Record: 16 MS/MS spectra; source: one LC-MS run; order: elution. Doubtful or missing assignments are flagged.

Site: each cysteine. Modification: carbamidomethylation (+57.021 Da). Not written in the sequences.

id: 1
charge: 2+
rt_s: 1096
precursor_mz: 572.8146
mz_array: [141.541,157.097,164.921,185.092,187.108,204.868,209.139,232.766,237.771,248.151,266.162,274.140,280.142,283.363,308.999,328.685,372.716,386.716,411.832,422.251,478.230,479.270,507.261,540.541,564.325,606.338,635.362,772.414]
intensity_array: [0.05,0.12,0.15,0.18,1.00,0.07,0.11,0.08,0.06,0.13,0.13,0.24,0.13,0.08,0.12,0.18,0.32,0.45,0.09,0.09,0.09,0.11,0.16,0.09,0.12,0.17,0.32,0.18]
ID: HKNLAAHVSPA
Confidence: 0.99
Could also be: -
PTMs: none | Matched intensity: 60% | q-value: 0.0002 | Cleavage: one end was not made by the enzyme
Labelled peaks: int(SP-CO) 157.097, int(SP) 185.092, y2 187.108, b2-H2O 248.151, b2 266.162, y3 274.140, int(AAH) 280.142, b7++ 386.716, b5 564.325, b6 635.362, b7 772.414

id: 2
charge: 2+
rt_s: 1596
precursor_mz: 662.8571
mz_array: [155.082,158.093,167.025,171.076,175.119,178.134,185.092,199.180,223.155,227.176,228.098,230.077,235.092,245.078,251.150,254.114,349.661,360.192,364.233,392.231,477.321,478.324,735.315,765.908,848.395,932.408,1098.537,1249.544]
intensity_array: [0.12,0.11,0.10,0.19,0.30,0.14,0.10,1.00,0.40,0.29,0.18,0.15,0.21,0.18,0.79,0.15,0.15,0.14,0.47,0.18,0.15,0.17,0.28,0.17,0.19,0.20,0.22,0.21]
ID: IILHLKDEQTD
Confidence: 0.65
Could also be: -
Labelled peaks: a2 199.180, b2 227.176, y2 235.092, int(ILH) 364.233, b4 477.321, y6 735.315, y7 848.395, y9 1098.537

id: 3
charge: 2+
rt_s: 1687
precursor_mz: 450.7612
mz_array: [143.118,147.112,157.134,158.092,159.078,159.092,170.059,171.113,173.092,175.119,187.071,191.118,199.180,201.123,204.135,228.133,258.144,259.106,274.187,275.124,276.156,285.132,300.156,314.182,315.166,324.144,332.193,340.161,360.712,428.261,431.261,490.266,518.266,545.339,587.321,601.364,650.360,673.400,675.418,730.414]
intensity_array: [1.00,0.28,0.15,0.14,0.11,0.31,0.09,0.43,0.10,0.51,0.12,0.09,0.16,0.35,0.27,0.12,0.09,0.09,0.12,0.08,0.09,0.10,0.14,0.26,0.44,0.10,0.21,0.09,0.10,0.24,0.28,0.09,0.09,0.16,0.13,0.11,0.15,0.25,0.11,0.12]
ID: GLEGIVQGK
Confidence: 0.99
Could also be: -
PTMs: none | Matched intensity: 49% | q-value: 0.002 | Cleavage: one end was not made by the enzyme
Labelled peaks: a2 143.118, y1 147.112, int(EG-CO) 159.078, b2 171.113, int(EG) 187.071, y2 204.135, int(VQ) 228.133, b3 300.156, y3-H2O 314.182, y3-NH3 315.166, y3 332.193, y4 431.261, y6 601.364, y7 730.414

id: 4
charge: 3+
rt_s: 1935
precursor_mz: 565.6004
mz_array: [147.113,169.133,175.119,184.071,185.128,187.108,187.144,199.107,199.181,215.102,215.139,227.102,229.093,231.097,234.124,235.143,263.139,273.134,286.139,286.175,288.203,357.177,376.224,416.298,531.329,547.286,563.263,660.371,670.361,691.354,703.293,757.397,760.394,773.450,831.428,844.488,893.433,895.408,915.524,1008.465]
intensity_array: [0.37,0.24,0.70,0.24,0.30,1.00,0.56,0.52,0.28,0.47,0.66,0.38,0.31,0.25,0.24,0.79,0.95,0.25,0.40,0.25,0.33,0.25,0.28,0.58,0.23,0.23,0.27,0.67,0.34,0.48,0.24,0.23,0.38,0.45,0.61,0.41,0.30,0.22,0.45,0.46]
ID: VPPETYDAMCDLRK
Confidence: 0.90
Could also be: -
PTMs: only the fixed ones | Matched intensity: 16% | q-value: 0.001 | Cleavage: one end was not made by the enzyme
Labelled peaks: y1 147.113, a2 169.133, y3 416.298, y4 531.329, y5 691.354, y7 893.433, y8 1008.465

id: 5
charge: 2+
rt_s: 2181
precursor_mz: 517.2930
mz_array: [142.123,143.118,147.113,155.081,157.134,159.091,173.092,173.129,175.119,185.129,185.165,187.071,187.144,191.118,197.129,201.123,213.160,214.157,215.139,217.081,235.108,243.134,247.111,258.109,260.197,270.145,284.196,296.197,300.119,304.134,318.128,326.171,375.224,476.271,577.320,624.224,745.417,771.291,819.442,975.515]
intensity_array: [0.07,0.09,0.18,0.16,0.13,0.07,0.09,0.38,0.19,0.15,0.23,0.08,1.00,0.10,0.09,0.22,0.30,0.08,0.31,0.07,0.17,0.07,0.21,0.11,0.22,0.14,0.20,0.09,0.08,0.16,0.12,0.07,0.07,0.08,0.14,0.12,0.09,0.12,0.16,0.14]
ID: TIEITTDLK
Confidence: 0.99
Could also be: -
PTMs: none | Matched intensity: 39% | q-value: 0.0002 | Cleavage: one end was not made by the enzyme
Labelled peaks: y1 147.113, a2 187.144, b2-H2O 197.129, b2 215.139, y2 260.197, int(TTD-H2O) 300.119, int(TTD) 318.128, b3-H2O 326.171, y3 375.224, y4 476.271, y5 577.320, y7 819.442

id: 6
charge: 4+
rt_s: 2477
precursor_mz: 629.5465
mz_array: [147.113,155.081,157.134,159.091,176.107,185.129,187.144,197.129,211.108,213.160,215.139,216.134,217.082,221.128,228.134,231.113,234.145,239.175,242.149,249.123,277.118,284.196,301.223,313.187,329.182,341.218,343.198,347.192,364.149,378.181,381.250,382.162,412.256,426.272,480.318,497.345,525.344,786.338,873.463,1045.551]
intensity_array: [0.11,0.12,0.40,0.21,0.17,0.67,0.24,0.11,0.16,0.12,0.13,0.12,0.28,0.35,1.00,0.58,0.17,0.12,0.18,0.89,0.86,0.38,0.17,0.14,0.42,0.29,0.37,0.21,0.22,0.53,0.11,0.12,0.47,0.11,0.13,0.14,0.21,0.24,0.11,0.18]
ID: VQALEQERDQWESKYEEMSK selected as M+2
Confidence: 0.90
Could also be: -
PTMs: none | Matched intensity: 23% | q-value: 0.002
Labelled peaks: y1 147.113, immonium W 159.091, b2-NH3 211.108, y2-H2O 216.134, b2 228.134, y2 234.145, int(QAL) 313.187, b4 412.256, y6 786.338

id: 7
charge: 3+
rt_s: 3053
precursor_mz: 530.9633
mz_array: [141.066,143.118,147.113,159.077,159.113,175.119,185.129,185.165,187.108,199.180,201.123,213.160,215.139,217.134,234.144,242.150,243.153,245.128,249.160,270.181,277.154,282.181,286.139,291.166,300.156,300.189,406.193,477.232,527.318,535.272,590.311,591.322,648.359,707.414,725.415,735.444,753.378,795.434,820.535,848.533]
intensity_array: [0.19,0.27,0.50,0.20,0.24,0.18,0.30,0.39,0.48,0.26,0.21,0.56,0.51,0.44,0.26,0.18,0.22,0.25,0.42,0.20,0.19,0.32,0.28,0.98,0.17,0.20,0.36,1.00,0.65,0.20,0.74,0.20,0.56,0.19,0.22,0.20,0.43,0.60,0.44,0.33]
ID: ADVKLPTLYLADGSK
Confidence: 0.99
Could also be: -
PTMs: none | Matched intensity: 41% | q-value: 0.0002 | Cleavage: one end was not made by the enzyme
Labelled peaks: y1 147.113, a2 159.077, y2 234.144, b3 286.139, y3 291.166, int(LAD) 300.156, y4 406.193, y5 477.232, b5 527.318, y6 590.311, b7-H2O 707.414, b7 725.415, y7 753.378

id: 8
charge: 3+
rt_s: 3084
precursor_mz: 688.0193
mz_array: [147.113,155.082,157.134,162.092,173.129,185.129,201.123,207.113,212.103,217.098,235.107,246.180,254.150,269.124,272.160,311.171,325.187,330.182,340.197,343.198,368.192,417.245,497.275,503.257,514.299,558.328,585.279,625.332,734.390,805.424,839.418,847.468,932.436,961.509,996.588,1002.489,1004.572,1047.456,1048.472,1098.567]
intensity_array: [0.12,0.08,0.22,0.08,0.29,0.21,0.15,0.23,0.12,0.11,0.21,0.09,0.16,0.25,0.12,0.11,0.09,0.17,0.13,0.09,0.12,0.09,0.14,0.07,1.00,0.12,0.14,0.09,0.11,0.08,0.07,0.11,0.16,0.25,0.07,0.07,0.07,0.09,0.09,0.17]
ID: FSIAAGFGNVHGVYQPGNVK
Confidence: 0.90
Could also be: -
PTMs: none | Matched intensity: 72% | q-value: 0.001 | Cleavage: one end was not made by the enzyme
Labelled peaks: y1 147.113, int(PG) 155.082, int(IA-CO) 157.134, int(SI-CO) 173.129, int(IA) 185.129, int(SI) 201.123, a2 207.113, b2-H2O 217.098, b2 235.107, y2 246.180, int(SIA-H2O) 254.150, int(PGN) 269.124, int(SIA) 272.160, b3-H2O 330.182, y3-NH3 343.198, int(PGNV) 368.192, y4 417.245, y5-NH3 497.275, y5 514.299, y6-NH3 625.332, y7 805.424, y9 961.509, y10 1098.567

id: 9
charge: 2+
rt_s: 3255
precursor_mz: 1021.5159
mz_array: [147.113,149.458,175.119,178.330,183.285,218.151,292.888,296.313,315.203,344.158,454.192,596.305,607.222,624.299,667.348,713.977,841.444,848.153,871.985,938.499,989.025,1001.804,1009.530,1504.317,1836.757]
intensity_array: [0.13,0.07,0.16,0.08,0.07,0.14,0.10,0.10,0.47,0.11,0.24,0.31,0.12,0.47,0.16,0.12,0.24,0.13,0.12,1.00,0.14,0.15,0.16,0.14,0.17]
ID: DKDGNEFLLAPPSGDGLPAK selected as M+1
Confidence: 0.90
Could also be: -
PTMs: none | Matched intensity: 47% | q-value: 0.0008
Labelled peaks: y1 147.113, y2 218.151, y3 315.203, int(PPSGD) 454.192, y9 841.444, y10 938.499, y11 1009.530

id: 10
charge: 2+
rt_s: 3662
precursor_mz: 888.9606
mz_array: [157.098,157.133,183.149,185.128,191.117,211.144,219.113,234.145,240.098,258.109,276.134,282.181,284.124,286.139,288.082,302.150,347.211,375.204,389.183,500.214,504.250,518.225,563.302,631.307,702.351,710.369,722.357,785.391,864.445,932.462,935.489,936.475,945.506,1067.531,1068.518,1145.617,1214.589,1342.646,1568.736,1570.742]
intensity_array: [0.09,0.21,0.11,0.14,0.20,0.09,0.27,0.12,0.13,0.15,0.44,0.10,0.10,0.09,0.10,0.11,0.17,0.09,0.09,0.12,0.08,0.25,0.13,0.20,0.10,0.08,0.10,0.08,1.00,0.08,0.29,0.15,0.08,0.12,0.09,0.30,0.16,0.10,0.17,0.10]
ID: AFGVEQPIAPGFSEISK
Confidence: 0.99
Could also be: -
PTMs: none | Matched intensity: 72% | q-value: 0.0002 | Cleavage: one end was not made by the enzyme
Labelled peaks: int(GV) 157.098, int(IA-CO) 157.133, int(PI-CO) 183.149, int(IA) 185.128, a2 191.117, int(PI) 211.144, b2 219.113, y2 234.145, int(EQ-H2O) 240.098, int(EQ) 258.109, b3 276.134, int(PIA) 282.181, int(GVE) 286.139, int(PGF) 302.150, b4 375.204, int(PGFS) 389.183, b5 504.250, int(PGFSE) 518.225, y5 563.302, int(PGFSEI) 631.307, y6 710.369, y8 864.445, y9 935.489, y11 1145.617

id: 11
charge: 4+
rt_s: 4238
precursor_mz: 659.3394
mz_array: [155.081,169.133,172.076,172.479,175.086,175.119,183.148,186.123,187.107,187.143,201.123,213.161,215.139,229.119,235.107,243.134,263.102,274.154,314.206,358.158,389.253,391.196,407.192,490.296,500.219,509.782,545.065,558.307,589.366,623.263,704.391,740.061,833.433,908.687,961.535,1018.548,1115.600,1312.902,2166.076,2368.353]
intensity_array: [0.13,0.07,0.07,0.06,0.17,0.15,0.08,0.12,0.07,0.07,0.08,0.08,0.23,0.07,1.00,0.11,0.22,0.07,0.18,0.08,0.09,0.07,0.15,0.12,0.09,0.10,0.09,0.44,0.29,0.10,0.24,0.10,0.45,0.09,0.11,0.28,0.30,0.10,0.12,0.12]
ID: DFLEN(+0.98)GPFKIEDIPGKEDVTLTR
Confidence: 0.85
Could also be: DFLENGPFKIEDIPGKEDVTLTR selected as M+1, 0.05
Deamidation and a 13C precursor both add about 1 Da.
PTMs: deamidation on N5 | Matched intensity: 74%
Labelled peaks under the best match: int(GP) 155.081, y1 175.119, y3-H2O++ 186.123, int(TL-CO) 187.143, int(VT) 201.123, int(TL) 215.139, int(DI) 229.119, a2 235.107, int(LE) 243.134, b2 263.102, int(VTL) 314.206, int(LEN(+0.98)) 358.158, y3 389.253, y4 490.296, y9++ 509.782, y10++ 558.307, y5 589.366, y6 704.391, y7 833.433, y8 961.535, y9 1018.548, y10 1115.600

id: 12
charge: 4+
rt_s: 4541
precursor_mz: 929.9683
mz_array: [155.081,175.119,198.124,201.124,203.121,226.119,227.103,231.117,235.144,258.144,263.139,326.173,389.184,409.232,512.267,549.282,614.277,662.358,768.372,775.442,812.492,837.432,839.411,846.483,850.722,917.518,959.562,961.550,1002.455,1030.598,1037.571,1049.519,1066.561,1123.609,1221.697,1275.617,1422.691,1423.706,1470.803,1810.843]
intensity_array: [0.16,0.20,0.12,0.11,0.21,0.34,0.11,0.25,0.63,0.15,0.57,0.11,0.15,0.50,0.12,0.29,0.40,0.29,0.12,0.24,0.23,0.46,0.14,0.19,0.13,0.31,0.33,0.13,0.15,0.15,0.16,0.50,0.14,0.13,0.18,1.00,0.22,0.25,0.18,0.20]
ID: YVIPTNHVLLAAPGVSASDPQYFPEPDLWEPHR selected as M+1
Confidence: 0.90
Could also be: -
PTMs: none | Matched intensity: 64% | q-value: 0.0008
Labelled peaks: int(PG) 155.081, y1 175.119, int(PQ-CO) 198.124, int(PQ) 226.119, int(PE) 227.103, a2 235.144, int(VSA) 258.144, b2 263.139, int(PDL) 326.173, int(PQY) 389.184, y3 409.232, int(PTNHV) 549.282, int(PTNHVL) 662.358, y6 837.432, b9 1037.571, y8 1049.519, b11 1221.697, y10 1275.617, y11 1422.691, y11 isotope 1423.706, y14 1810.843

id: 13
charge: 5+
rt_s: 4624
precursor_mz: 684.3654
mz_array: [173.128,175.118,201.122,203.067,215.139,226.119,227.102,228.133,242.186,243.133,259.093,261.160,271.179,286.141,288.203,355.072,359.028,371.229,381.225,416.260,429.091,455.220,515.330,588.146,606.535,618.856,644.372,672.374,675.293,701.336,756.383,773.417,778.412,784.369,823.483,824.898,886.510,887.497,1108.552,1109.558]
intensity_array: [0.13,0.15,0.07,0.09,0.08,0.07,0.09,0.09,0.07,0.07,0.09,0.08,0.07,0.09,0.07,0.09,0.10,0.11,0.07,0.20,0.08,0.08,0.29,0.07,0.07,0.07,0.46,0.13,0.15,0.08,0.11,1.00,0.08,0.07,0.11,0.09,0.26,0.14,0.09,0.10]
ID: LKEMGLPEDHPLKEGELVSLDSLIEEVQLR selected as M+1
Confidence: 0.90
Could also be: -
PTMs: none | Matched intensity: 62% | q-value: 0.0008
Labelled peaks: int(SL-CO) 173.128, y1 175.118, int(SL) 201.122, int(DS) 203.067, int(EL-CO) 215.139, int(PE) 227.102, int(VQ) 228.133, b2 242.186, int(EL) 243.133, int(EE) 259.093, y2-NH3 271.179, y2 288.203, b3 371.229, y3 416.260, y4 515.330, y5 644.372, b6 672.374, y6-NH3 756.383, y6 773.417

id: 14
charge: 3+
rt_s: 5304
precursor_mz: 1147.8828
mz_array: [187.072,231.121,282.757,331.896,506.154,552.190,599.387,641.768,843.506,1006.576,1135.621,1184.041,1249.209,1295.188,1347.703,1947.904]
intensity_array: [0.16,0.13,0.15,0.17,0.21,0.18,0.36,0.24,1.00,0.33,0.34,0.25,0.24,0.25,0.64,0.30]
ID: EGLSTEDYVAWKLPEEEDPDEYPFPLTLR selected as M+3
Confidence: 0.60
Could also be: -
Labelled peaks: b2 187.072, y5 599.387, y7 843.506, y8 1006.576, y9 1135.621, y11 1347.703

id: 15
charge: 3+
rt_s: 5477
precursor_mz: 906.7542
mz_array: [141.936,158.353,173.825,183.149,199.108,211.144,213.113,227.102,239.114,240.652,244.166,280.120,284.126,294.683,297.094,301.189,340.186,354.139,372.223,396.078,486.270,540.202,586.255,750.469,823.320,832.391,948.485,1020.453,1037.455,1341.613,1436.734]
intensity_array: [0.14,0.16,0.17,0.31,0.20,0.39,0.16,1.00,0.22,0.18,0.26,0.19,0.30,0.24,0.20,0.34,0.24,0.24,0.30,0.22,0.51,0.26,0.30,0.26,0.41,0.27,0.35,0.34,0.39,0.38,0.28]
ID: HTN(+0.98)GEPADLTPEIMDFFDTVNAGPK selected as M+1
Confidence: 0.90
Could also be: -
PTMs: deamidation on N3 | Matched intensity: 65%
Labelled peaks: int(TP) 199.108, int(EP) 227.102, b2 239.114, y2 244.166, int(GEP) 284.126, y3 301.189, int(PEI) 340.186, b3 354.139, y4 372.223, y5 486.270, b5 540.202, int(PEIMD) 586.255, b8 823.320, y15-NH3++ 832.391, y9 948.485, b10 1037.455, y12 1341.613

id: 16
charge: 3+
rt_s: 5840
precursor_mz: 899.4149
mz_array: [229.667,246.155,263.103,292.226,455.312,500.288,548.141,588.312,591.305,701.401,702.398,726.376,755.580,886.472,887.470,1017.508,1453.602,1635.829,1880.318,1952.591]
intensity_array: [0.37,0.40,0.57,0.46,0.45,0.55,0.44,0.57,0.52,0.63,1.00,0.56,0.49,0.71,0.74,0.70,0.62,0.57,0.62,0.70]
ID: TGPLN(+0.98)DFQDALFDNEMNALVNEAR selected as M+1
Confidence: 0.30
Could also be: TGPLNDFQDALFDN(+0.98)EMNALVNEAR selected as M+1, 0.20; TGPLNDFQ(+0.98)DALFDNEMNALVNEAR selected as M+1, 0.10
Labelled peaks under the best match: y2 246.155, y5 588.312, y6 701.401, y6 isotope 702.398, y8 886.472, y8 isotope 887.470, y9 1017.508

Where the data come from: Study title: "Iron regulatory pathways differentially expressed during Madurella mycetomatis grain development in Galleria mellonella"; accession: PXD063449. Sample source (organism): Madurella mycetomatis. Conditions of this sample: strain: MM55; material: mycelia; treatment: iron limitation; time: 7 days; medium: iron-deplete yeast nitrogen base with glucose and glutamine, pH 6.5; extract: SDS lysate, FASP tryptic digest. Protein cleavage by trypsin. Instrument: Q Exactive; fragmentation: HCD.